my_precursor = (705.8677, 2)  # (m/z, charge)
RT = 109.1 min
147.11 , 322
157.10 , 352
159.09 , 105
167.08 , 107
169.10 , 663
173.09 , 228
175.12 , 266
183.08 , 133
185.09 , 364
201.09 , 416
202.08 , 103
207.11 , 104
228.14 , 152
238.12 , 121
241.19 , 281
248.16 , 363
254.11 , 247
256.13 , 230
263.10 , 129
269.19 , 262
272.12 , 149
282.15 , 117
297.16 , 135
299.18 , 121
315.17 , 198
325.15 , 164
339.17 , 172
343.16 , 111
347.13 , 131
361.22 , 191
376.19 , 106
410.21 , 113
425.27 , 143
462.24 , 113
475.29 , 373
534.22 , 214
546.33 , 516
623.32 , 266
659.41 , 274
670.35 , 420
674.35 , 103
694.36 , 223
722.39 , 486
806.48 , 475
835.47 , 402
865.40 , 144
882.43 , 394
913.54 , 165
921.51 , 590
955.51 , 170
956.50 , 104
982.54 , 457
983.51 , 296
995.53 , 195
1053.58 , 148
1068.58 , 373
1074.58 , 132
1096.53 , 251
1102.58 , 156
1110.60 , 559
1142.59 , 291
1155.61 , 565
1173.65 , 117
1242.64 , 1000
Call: APSSFDFLANLTK (prob. 99%)
Modified residues: none | Molecular formula: C65H99N15O20 | Theoretical neutral mass: 1409.7191 Da | Share of listed intensity explained: 52% | Bond coverage: 11 of 12 | Source protein: RanBD1 domain-containing protein (A0A8R2C717) | Protein positions: 73-85 | Species: Bombyx mori | Precursor neutral mass: 1409.721 Da
Fragment matches:
147.11 , 322 <y1>
157.10 , 352 <int. PS-CO>
159.09 , 105 <unassigned>
167.08 , 107 <int. PS-H2O>
169.10 , 663 <b2>
173.09 , 228 <unassigned>
175.12 , 266 <unassigned>
183.08 , 133 <unassigned>
185.09 , 364 <int. PS>
201.09 , 416 <unassigned>
202.08 , 103 <unassigned>
207.11 , 104 <unassigned>
228.14 , 152 <a3>
238.12 , 121 <b3-H2O>
241.19 , 281 <unassigned>
248.16 , 363 <y2>
254.11 , 247 <int. PSS-H2O>
256.13 , 230 <b3>
263.10 , 129 <int. FD>
269.19 , 262 <unassigned>
272.12 , 149 <int. PSS>
282.15 , 117 <unassigned>
297.16 , 135 <unassigned>
299.18 , 121 <int. LAN>
315.17 , 198 <a4>
325.15 , 164 <b4-H2O>
339.17 , 172 <unassigned>
343.16 , 111 <b4>
347.13 , 131 <unassigned>
361.22 , 191 <unassigned>
376.19 , 106 <int. DFL>
410.21 , 113 <unassigned>
425.27 , 143 <unassigned>
462.24 , 113 <unassigned>
475.29 , 373 <y4>
534.22 , 214 <int. PSSFD>
546.33 , 516 <y5>
623.32 , 266 <unassigned>
659.41 , 274 <y6>
670.35 , 420 <y12++>
674.35 , 103 <unassigned>
694.36 , 223 <unassigned>
722.39 , 486 <unassigned>
806.48 , 475 <y7>
835.47 , 402 <unassigned>
865.40 , 144 <unassigned>
882.43 , 394 <unassigned>
913.54 , 165 <unassigned>
921.51 , 590 <y8>
955.51 , 170 <unassigned>
956.50 , 104 <unassigned>
982.54 , 457 <unassigned>
983.51 , 296 <unassigned>
995.53 , 195 <unassigned>
1053.58 , 148 <unassigned>
1068.58 , 373 <y9>
1074.58 , 132 <unassigned>
1096.53 , 251 <unassigned>
1102.58 , 156 <unassigned>
1110.60 , 559 <unassigned>
1142.59 , 291 <unassigned>
1155.61 , 565 <y10>
1173.65 , 117 <unassigned>
1242.64 , 1000 <y11>
Probable second peptide in the scan: EAVGAFIVFDVSR, charge 2, m/z 705.37; its peaks: 175.12 = y1 | 201.09 = b2 | 623.32 = y5 | 722.39 = y6 | 835.47 = y7 | 982.54 = y8 | 1053.58 = y9 | 1110.60 = y10

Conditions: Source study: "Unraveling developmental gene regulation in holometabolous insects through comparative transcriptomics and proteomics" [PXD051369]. The specimen is from Bombyx mori. Experimental condition: material: whole animal; time: pupa, day 3 post-pupation; stage: pupa. Enzymatic digestion was performed using trypsin. These are HCD spectra acquired on Orbitrap Exploris 480.